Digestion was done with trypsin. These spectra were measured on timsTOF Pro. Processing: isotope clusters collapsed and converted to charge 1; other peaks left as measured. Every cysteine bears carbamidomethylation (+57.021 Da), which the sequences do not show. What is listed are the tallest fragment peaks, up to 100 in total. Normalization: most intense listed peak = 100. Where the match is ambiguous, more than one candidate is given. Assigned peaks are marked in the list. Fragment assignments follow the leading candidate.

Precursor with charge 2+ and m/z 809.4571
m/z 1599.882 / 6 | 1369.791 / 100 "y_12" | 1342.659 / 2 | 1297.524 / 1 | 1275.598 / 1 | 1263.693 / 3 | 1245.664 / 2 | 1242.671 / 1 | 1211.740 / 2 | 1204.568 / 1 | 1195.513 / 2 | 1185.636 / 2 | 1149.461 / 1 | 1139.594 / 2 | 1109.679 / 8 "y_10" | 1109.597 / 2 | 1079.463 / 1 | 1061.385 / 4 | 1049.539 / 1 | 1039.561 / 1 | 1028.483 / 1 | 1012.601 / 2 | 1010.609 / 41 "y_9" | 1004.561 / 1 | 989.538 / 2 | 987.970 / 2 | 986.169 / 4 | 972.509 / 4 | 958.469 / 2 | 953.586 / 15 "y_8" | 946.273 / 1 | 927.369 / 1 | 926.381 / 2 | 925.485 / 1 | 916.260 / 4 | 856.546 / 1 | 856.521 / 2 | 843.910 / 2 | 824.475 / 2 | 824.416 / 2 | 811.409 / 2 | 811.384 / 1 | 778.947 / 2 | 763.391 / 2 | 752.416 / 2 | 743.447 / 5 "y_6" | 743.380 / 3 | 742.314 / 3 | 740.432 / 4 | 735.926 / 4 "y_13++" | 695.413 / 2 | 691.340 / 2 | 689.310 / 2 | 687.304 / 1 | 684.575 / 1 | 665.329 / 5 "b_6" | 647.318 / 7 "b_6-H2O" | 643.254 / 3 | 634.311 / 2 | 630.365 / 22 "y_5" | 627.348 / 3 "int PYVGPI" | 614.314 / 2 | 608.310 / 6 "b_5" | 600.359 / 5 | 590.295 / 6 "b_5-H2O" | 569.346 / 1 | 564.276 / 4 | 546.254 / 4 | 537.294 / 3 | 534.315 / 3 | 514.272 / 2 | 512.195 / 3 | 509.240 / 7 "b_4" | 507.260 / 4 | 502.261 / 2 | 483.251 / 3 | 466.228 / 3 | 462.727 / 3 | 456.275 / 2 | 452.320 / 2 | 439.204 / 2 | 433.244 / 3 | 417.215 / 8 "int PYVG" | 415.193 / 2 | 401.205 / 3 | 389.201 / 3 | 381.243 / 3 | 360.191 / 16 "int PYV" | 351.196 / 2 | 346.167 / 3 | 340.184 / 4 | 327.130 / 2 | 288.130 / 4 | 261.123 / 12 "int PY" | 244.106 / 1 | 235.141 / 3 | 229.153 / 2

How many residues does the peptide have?
Number of residues: 14.

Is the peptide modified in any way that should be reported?
No modification to report.

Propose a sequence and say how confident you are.
* FTPYVGPIIPCILK, probability 0.99

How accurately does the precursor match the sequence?
Calculation gives m/z 809.4573, hence an error of -0.2 ppm.

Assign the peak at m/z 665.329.
The ion b_6 accounts for m/z 665.329: the first 6 residues (FTPYVG), charge 1+.

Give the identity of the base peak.
That peak, m/z 1369.791, is y_12: the last 12 residues (PYVGPIIPCILK), charge 1+.

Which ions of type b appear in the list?
b4, b5 and b6.